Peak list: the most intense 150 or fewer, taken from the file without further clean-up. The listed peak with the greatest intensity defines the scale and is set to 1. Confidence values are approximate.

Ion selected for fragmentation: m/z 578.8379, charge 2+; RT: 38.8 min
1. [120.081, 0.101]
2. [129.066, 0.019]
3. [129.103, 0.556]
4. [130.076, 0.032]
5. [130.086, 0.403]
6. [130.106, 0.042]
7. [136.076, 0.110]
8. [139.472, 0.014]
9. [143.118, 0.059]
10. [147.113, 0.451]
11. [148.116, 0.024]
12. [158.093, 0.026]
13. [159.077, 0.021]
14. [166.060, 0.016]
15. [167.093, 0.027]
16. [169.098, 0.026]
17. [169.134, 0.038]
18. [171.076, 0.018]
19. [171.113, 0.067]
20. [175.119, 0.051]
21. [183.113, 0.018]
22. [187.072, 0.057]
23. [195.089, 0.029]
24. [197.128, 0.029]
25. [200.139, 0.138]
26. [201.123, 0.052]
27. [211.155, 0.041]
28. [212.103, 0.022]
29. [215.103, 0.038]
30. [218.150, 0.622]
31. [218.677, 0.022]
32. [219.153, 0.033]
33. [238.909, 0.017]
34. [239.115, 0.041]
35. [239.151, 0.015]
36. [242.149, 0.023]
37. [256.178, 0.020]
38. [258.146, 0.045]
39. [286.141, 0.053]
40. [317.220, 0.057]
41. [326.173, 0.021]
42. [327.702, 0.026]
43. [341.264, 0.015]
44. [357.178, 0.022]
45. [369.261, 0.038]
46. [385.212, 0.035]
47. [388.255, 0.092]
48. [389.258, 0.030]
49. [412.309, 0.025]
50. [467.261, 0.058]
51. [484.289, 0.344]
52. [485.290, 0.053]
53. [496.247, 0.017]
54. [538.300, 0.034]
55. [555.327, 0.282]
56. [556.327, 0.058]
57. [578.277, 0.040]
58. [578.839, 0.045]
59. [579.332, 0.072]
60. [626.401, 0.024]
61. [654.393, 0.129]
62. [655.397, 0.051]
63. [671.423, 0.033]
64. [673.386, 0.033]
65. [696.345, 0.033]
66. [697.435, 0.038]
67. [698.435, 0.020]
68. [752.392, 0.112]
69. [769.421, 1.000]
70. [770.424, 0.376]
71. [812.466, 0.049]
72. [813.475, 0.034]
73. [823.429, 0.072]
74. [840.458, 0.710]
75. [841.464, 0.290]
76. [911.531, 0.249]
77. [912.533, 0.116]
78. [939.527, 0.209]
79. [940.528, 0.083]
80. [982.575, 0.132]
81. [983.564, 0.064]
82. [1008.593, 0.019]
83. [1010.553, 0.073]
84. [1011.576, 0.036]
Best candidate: RVLDAVDAVAK (99%)
Elemental formula: C50H89N15O16
Theoretical neutral mass: 1155.6612 Da
Error: +0.1 ppm
Intensity explained: 87%
Bonds covered: 9 of 10
From protein: Chaperone protein Skp (ompH, B4F261)
Taxon: Proteus mirabilis
Neutral mass: 1155.661 Da
Annotated peaks:
147.11 y1
218.15 y2
317.22 y3
388.26 y4
673.39 y7
256.18 b2
369.26 b3
484.29 b4
555.33 b5
654.39 b6
327.70 b6²⁺
769.42 b7
385.21 b7²⁺
840.46 b8
939.53 b9
1010.55 b10
129.10 y1-H2O
130.09 y1-NH3
200.14 y2-H2O
201.12 y2-NH3
239.15 b2-NH3
467.26 b4-NH3
538.30 b5-NH3
752.39 b7-NH3
823.43 b8-NH3
341.26 a3
626.40 a6
812.47 a8
911.53 a9
982.58 a10
578.84 parent²⁺
143.12 AV-CO internal
159.08 DA-CO internal
171.11 AV internal
187.07 DA internal
215.10 VD internal
242.15 AVA internal
286.14 DAV internal
357.18 AVDA internal
130.11 y1-H2O+i
148.12 y1+i
219.15 y2+i
389.26 y4+i
485.29 b4+i
556.33 b5+i
655.40 b6+i
770.42 b7+i
813.48 a8+i
841.46 b8+i
912.53 a9+i
940.53 b9+i

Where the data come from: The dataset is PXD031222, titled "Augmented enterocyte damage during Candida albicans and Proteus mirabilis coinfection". Organisms in this study: Candida albicans and Proteus mirabilis HI4320. Experimental condition: strain: HI4320; medium: KBM cell culture medium; treatment: none (unconditioned medium); time: 5 h. The protease here was trypsin. The measurements were made on Q Exactive HF.